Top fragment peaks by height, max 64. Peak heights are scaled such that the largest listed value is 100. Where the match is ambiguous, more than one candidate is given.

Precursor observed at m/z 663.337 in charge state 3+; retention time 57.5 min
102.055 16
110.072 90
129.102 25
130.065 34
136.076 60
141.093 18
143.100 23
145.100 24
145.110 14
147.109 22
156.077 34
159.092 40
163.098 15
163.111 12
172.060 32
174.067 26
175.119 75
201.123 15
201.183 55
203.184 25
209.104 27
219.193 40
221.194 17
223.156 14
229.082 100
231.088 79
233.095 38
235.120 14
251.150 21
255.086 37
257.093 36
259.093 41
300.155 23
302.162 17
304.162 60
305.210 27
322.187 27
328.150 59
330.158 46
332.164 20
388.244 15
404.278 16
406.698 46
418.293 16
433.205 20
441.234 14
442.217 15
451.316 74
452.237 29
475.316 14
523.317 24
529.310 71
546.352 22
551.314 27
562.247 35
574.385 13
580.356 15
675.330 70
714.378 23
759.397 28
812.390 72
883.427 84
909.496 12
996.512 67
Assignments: y1 +R 175.12, y5 529.31, y7 +TE 759.40, b2 +(+304.21)-M(+15.99)V 551.31, b3 +Y 714.38, a2 523.32, immonium E 102.06, immonium Y 136.08, immonium W 159.09, intact tag 305.21
Top candidate: (+304.21)-M(+15.99)VYWTDITEPSIGR (prob. 90%)
Molecular formula: C82[13C]7H138N21[15N]O27S | Calculated monoisotopic mass: 1987.0028 Da | Taxon: Homo sapiens | Precursor neutral mass: 1986.989 Da | Order not fixed by the main ion series: M1-V2, W4-I7, T8-E9, P10-G13

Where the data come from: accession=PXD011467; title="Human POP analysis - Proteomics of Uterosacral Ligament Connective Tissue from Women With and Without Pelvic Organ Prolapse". The sample was taken from Homo sapiens. Sample details: material: uterosacral ligament connective tissue. The peptides result from digestion with trypsin. Data were collected on Q Exactive.